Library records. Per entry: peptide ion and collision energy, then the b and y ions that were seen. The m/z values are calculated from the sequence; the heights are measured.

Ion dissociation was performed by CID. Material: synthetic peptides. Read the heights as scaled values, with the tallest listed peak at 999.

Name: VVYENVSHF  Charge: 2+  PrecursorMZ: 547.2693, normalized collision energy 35
166.086 / 30 (y_1+)
199.144 / 210 (b_2+)
303.145 / 50 (y_2+)
362.207 / 50 (b_3+)
390.177 / 130 (y_3+)
448.201 / 380 (y_7++)
464.730 / 170 (b_8++)
489.246 / 60 (y_4+)
491.250 / 50 (b_4+)
497.735 / 20 (y_8++)
603.289 / 110 (y_5+)
605.293 / 20 (b_5+)
704.361 / 40 (b_6+)
732.331 / 120 (y_6+)
791.393 / 30 (b_7+)
895.394 / 999 (y_7+)
928.452 / 50 (b_8+)
994.463 / 20 (y_8+)

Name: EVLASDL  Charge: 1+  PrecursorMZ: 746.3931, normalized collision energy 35
229.118 / 30 (b_2+)
247.129 / 70 (y_2+)
334.161 / 110 (y_3+)
342.202 / 160 (b_3+)
405.198 / 310 (y_4+)
413.239 / 470 (b_4+)
500.271 / 609 (b_5+)
518.282 / 869 (y_5+)
615.298 / 999 (b_6+)
617.350 / 20 (y_6+)

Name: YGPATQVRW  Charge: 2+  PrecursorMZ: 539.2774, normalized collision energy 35
205.097 / 50 (y_1+)
221.092 / 20 (b_2+)
318.145 / 20 (b_3+)
361.198 / 130 (y_2+)
389.182 / 40 (b_4+)
429.235 / 999 (y_7++)
437.233 / 80 (b_8++)
457.746 / 90 (y_8++)
460.267 / 110 (y_3+)
490.230 / 30 (b_5+)
588.325 / 100 (y_4+)
618.288 / 20 (b_6+)
689.373 / 160 (y_5+)
717.357 / 30 (b_7+)
760.410 / 40 (y_6+)
857.463 / 60 (y_7+)
873.458 / 90 (b_8+)
914.484 / 20 (y_8+)

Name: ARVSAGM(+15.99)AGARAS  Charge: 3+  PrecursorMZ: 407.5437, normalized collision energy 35
177.087 / 19 (y_2+)
243.145 / 19 (b_5++)
266.646 / 185 (y_6++)
327.214 / 19 (b_3+)
340.163 / 278 (y_7++)
345.174 / 740 (b_7++)
368.674 / 204 (y_8++)
380.692 / 462 (b_8++)
461.247 / 759 (y_5+)
485.283 / 130 (b_5+)
522.772 / 204 (b_11++)
532.284 / 999 (y_6+)
542.305 / 240 (b_6+)
575.293 / 204 (y_12++)
689.340 / 130 (b_7+)

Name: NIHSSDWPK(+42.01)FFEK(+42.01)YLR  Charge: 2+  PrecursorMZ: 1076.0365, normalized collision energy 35
365.193 / 50 (b_3+)
451.266 / 40 (y_3+)
452.225 / 20 (b_4+)
621.372 / 90 (y_4+)
654.284 / 240 (b_6+)
749.398 / 20 (y_10++)
750.414 / 70 (y_5+)
840.363 / 260 (b_7+)
893.944 / 10 (y_13++)
897.483 / 140 (y_6+)
962.473 / 659 (y_14++)
1019.015 / 20 (y_15++)
1044.551 / 140 (y_7+)
1107.522 / 80 (b_9+)
1214.657 / 40 (y_8+)
1254.590 / 70 (b_10+)
1311.710 / 999 (y_9+)
1401.659 / 30 (b_11+)
1497.789 / 529 (y_10+)
1530.701 / 30 (b_12+)
1612.816 / 70 (y_11+)
1699.848 / 150 (y_12+)
1700.807 / 90 (b_13+)
1786.880 / 220 (y_13+)
1923.939 / 20 (y_14+)
1976.954 / 40 (b_15+)

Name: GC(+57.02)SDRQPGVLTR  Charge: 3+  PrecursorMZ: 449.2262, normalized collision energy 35
175.119 / 20 (y_1+)
195.129 / 20 (y_3++)
218.059 / 130 (b_2+)
276.167 / 50 (y_2+)
305.091 / 20 (b_3+)
321.700 / 350 (y_6++)
352.643 / 150 (b_6++)
385.730 / 20 (y_7++)
389.251 / 260 (y_3+)
401.169 / 100 (b_7++)
420.118 / 60 (b_4+)
429.680 / 470 (b_8++)
463.780 / 60 (y_8++)
479.214 / 340 (b_9++)
488.319 / 120 (y_4+)
521.294 / 210 (y_9++)
535.756 / 420 (b_10++)
545.341 / 100 (y_5+)
564.810 / 999 (y_10++)
576.219 / 20 (b_5+)
586.280 / 30 (b_11++)
642.393 / 150 (y_6+)
644.825 / 30 (y_11++)
704.278 / 150 (b_6+)
770.452 / 10 (y_7+)

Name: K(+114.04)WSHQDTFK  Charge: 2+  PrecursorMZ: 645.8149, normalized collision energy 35
294.181 / 100 (y_2+)
388.190 / 10 (y_6++)
395.229 / 430 (y_3+)
429.224 / 330 (b_2+)
448.704 / 20 (b_6++)
499.228 / 70 (b_7++)
510.256 / 150 (y_4+)
516.257 / 160 (b_3+)
524.746 / 40 (y_8++)
572.762 / 110 (b_8++)
638.314 / 140 (y_5+)
653.315 / 50 (b_4+)
775.373 / 290 (y_6+)
781.374 / 80 (b_5+)
862.405 / 999 (y_7+)
896.401 / 480 (b_6+)
997.449 / 120 (b_7+)
1048.485 / 130 (y_8+)
1144.517 / 240 (b_8+)

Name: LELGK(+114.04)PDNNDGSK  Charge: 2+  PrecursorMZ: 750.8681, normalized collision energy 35
243.134 / 40 (b_2+)
291.166 / 40 (y_3+)
356.218 / 40 (b_3+)
406.193 / 10 (y_4+)
413.239 / 200 (b_4+)
423.683 / 10 (y_8++)
520.236 / 10 (y_5+)
544.752 / 60 (y_9++)
573.263 / 50 (y_10++)
629.805 / 410 (y_11++)
634.279 / 100 (y_6+)
655.377 / 450 (b_5+)
694.326 / 200 (y_12++)
846.359 / 999 (y_8+)
867.457 / 30 (b_7+)
1088.497 / 30 (y_9+)
1145.518 / 80 (y_10+)
1210.570 / 40 (b_10+)
1258.602 / 20 (y_11+)
1354.623 / 10 (b_12+)

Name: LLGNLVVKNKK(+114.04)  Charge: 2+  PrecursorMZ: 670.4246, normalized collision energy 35
227.175 / 50 (b_2+)
261.156 / 240 (y_1+)
284.197 / 20 (b_3+)
389.251 / 150 (y_2+)
398.240 / 140 (b_4+)
415.266 / 50 (y_6++)
419.281 / 30 (b_8++)
471.808 / 120 (y_7++)
476.303 / 30 (b_9++)
503.294 / 380 (y_3+)
511.324 / 170 (b_5+)
528.830 / 210 (y_8++)
540.350 / 130 (b_10++)
557.341 / 999 (y_9++)
610.392 / 380 (b_6+)
613.883 / 789 (y_10++)
631.389 / 679 (y_4+)
709.461 / 40 (b_7+)
730.457 / 899 (y_5+)
829.525 / 729 (y_6+)
837.556 / 130 (b_8+)
942.609 / 170 (y_7+)
951.599 / 110 (b_9+)
1056.652 / 20 (y_8+)
1079.693 / 350 (b_10+)
1113.674 / 190 (y_9+)
1226.758 / 30 (y_10+)

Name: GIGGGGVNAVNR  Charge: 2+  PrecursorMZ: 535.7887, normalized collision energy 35
171.113 / 40 (b_2+)
175.119 / 30 (y_1+)
228.134 / 30 (b_3+)
285.156 / 40 (b_4+)
289.162 / 240 (y_2+)
336.693 / 10 (y_6++)
342.177 / 50 (b_5+)
365.204 / 10 (y_7++)
388.230 / 270 (y_3+)
393.714 / 50 (y_8++)
399.199 / 50 (b_6+)
422.225 / 100 (y_9++)
450.736 / 999 (y_10++)
459.267 / 220 (y_4+)
498.267 / 190 (b_7+)
507.278 / 80 (y_11++)
573.310 / 869 (y_5+)
612.310 / 80 (b_8+)
672.379 / 210 (y_6+)
683.347 / 60 (b_9+)
729.400 / 290 (y_7+)
782.416 / 90 (b_10+)
786.422 / 200 (y_8+)
843.443 / 140 (y_9+)
896.458 / 30 (b_11+)
900.465 / 519 (y_10+)

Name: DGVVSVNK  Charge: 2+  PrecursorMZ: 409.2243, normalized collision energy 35
173.056 / 40 (b_2+)
261.156 / 20 (y_2+)
272.124 / 420 (b_3+)
273.666 / 10 (y_5++)
323.200 / 40 (y_6++)
351.711 / 10 (y_7++)
360.224 / 40 (y_3+)
371.193 / 150 (b_4+)
447.256 / 330 (y_4+)
458.225 / 20 (b_5+)
546.325 / 999 (y_5+)
645.393 / 40 (y_6+)

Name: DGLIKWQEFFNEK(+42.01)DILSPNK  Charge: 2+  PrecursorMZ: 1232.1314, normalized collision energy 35
358.208 / 70 (y_3+)
399.224 / 40 (b_4+)
445.241 / 140 (y_4+)
527.319 / 30 (b_5+)
558.325 / 70 (y_5+)
671.409 / 190 (y_6+)
673.851 / 20 (y_11++)
713.398 / 120 (b_6+)
786.436 / 120 (y_7+)
811.907 / 10 (y_13++)
841.457 / 70 (b_7+)
875.936 / 10 (y_14++)
953.473 / 50 (b_15++)
956.541 / 120 (y_8+)
968.976 / 30 (y_15++)
970.499 / 120 (b_8+)
1010.015 / 10 (b_16++)
1033.023 / 410 (y_16++)
1053.531 / 40 (b_17++)
1085.584 / 70 (y_9+)
1089.565 / 150 (y_17++)
1117.568 / 80 (b_9+)
1146.107 / 50 (y_18++)
1174.618 / 999 (y_19++)
1199.627 / 340 (y_10+)
1264.636 / 90 (b_10+)
1346.695 / 210 (y_11+)
1378.679 / 30 (b_11+)
1493.763 / 320 (y_12+)
1507.722 / 80 (b_12+)
1622.806 / 230 (y_13+)
1677.827 / 60 (b_13+)
1750.865 / 150 (y_14+)
1792.854 / 100 (b_14+)
1905.938 / 40 (b_15+)
1936.944 / 280 (y_15+)